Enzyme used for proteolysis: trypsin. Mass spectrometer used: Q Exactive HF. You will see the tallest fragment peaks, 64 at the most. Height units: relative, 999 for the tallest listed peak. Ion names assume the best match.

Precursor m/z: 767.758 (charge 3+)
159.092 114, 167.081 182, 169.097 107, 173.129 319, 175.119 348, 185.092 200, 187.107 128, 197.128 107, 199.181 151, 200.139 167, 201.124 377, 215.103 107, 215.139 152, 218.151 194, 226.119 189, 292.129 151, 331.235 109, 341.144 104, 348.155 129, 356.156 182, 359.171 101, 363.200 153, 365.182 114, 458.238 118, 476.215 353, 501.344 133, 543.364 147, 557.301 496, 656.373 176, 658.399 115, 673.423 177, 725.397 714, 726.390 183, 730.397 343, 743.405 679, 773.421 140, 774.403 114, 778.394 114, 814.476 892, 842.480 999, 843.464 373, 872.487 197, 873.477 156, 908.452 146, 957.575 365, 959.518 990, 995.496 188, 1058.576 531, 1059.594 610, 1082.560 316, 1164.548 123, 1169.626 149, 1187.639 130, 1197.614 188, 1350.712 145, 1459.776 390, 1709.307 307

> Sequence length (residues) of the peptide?
Length: 23 residues.

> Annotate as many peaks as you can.
218.151 (y2 +AK), 331.235 (y3 +I), 501.344 (y5 +GL), 673.423 (y7 +TA), 957.575 (y10 +GNL), 1459.776 (y15), 730.397 (y15^2), 359.171 (b3 +RSD), 458.238 (b4 +V), 557.301 (b5 +V), 656.373 (b6 +V), 743.405 (b7 +S), 842.480 (b8 +V), 1197.614 (b12), 200.139 (y2-H2O), 201.124 (y2-NH3), 725.397 (b7-H2O), 726.390 (b7-NH3), 363.200 (b7-H2O^2), 814.476 (a8), 1169.626 (a12), 356.156 (int. PSGN)

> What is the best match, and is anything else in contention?
RSDVVVSVPSGNFGNLTAGLIAK
Confidence: 0.99

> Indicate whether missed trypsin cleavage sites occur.
No cut occurred after R1, so the count is 1.

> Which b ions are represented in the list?
b3, b4, b5, b6, b7, b8 and b12.

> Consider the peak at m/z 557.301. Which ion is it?
The ion b5 gives the peak at m/z 557.301; it corresponds to the first 5 residues (RSDVV), charge 1+.

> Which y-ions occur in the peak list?
y2, y3, y5, y7, y10 and y15.